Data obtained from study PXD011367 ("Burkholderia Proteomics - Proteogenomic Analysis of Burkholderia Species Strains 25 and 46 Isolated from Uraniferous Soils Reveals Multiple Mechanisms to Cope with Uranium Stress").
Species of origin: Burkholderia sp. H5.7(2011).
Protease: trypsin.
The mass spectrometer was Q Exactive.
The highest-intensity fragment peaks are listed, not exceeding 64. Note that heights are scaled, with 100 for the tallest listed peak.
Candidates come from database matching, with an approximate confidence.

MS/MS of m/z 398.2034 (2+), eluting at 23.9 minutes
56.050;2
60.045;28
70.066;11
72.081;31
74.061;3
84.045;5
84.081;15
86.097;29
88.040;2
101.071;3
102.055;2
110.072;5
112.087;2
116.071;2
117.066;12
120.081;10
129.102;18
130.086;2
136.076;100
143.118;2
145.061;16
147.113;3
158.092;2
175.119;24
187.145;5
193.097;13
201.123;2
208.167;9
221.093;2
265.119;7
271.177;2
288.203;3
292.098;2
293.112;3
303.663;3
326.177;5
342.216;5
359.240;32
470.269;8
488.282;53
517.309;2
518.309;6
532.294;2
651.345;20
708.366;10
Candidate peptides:
* SGYEALR (0.99)
Modifications: none
Chemical formula: C34H54N10O12
Monoisotopic mass: 794.3923 Da
Matched intensity: 73%
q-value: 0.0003
Measured neutral mass: 794.392 Da
Fragment annotation:
60.045,a1
84.045,imm(E-H2O)
86.097,imm(L/I)
102.055,imm(E)
112.087,imm(R-NH3)
117.066,a2
136.076,imm(Y)
145.061,b2
158.092,y1-NH3
175.119,y1
193.097,internal-GY-CO
221.093,internal-GY
265.119,internal-YE-CO
271.177,y2-NH3
288.203,y2
293.112,internal-YE
326.177,y5^2
342.216,y3-NH3
359.240,y3
470.269,y4-H2O
488.282,y4
651.345,y5
708.366,y6